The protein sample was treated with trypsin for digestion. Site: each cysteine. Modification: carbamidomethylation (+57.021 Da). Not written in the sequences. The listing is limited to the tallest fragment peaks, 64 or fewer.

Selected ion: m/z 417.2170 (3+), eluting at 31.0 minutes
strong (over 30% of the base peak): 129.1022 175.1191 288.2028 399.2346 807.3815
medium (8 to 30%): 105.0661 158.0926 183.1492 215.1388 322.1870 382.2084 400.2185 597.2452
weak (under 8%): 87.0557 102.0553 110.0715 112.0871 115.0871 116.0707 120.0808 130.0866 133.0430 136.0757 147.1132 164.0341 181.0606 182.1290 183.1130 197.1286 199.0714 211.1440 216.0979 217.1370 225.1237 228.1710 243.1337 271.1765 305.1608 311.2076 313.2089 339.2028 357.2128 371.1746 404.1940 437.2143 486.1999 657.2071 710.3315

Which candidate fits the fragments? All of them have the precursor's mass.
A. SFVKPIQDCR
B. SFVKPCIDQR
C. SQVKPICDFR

The peptide is SQVKPICDFR (C). For the b and y ions, the match counts are 1 for A, 1 for B and 8 for C.

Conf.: secure
Annotation:
175.1191: y1
322.1870: y2
437.2143: y3
597.2452: y4
710.3315: y5
807.3815: y6
404.1940: y6++
216.0979: b2
158.0926: y1-NH3
305.1608: y2-NH3
199.0714: b2-NH3
371.1746: int PIC
486.1999: int PICD
112.0871: immonium R-NH3
120.0808: immonium F
133.0430: immonium C(cam)